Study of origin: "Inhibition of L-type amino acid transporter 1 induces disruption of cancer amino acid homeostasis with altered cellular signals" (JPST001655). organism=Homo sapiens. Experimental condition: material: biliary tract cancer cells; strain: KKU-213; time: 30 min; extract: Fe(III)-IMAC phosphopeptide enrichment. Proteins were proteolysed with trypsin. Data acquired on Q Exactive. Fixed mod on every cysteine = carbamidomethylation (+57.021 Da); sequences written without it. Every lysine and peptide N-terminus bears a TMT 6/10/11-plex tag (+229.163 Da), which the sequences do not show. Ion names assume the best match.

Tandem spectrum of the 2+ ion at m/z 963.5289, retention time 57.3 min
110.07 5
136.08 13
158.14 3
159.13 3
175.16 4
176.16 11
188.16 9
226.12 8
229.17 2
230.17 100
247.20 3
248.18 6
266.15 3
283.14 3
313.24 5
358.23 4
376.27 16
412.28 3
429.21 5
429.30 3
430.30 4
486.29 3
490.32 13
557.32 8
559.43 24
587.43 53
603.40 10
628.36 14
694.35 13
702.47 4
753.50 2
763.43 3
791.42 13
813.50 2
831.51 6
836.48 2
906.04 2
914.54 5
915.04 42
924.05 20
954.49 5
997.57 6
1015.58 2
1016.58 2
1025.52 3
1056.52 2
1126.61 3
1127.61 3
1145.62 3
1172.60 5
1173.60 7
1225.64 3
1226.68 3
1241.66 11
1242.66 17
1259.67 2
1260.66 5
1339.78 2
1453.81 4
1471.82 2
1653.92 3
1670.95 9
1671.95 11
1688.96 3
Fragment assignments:
376.27,y1 +K
490.32,y2 +N
603.40,y3 +L
702.47,y4 +V
831.51,y5 +E
587.43,b1 +K
813.50,y5-H2O
1241.66,y9-H3PO4
753.50,b3-H3PO4
997.57,b5-H3PO4
1126.61,b6-H3PO4
559.43,a1
914.54,p-H3PO4++
230.17,cleaved tag
1127.61,b6-H3PO4 M+1
1242.66,y9-H3PO4 M+1
Sequence: KPS[+79.9663]EDEVLNK
Assignment confidence: 99%
PTMs: phosphorylation on S3 | Calculated monoisotopic mass: 1925.0479 Da | Mass error: -2.4 ppm | Share of listed intensity explained: 48% | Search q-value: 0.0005 | Source protein: EH domain-binding protein 1 (EHBP1, Q8NDI1) | Location: 1056-1065 | Neutral mass: 1925.043 Da | Order not shown by the fragments: P2-D5